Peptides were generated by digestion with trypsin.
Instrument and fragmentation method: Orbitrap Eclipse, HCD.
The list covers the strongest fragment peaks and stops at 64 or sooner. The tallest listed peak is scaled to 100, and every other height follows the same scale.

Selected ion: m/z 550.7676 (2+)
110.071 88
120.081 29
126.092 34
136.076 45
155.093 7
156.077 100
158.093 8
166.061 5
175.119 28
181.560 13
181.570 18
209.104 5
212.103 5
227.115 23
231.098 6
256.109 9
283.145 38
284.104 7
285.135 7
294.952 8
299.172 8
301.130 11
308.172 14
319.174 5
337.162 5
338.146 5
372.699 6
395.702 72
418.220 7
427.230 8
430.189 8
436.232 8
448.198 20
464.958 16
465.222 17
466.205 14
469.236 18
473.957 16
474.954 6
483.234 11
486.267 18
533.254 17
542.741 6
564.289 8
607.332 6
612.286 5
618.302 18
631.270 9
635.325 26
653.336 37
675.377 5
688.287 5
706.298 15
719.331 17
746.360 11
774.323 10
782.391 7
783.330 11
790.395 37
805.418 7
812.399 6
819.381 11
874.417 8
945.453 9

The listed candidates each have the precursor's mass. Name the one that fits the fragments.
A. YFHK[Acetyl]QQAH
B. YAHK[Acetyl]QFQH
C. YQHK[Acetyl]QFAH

(A)
Count of matched b and y ions: 12 for A, 3 for B and 5 for C.

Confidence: high, 99%
Fragment matches:
mz,ion
110.07,immonium H
120.08,immonium F
126.09,immonium K(ac)-NH3
136.08,immonium Y
156.08,y1
209.10,y2-H2O
227.12,y2
283.15,a2
285.14,FH internal
299.17,K[Acetyl]Q internal
308.17,HK[Acetyl] internal
337.16,y3-H2O
338.15,y3-NH3
395.70,y6²⁺
427.23,K[Acetyl]QQ internal
430.19,b3-H2O
436.23,HK[Acetyl]Q internal
448.20,b3
465.22,y4-H2O
466.21,y4-NH3
469.24,y7²⁺
483.23,y4
564.29,HK[Acetyl]QQ internal
618.30,b4
653.34,y5
746.36,b5
790.40,y6
874.42,b6
945.45,b7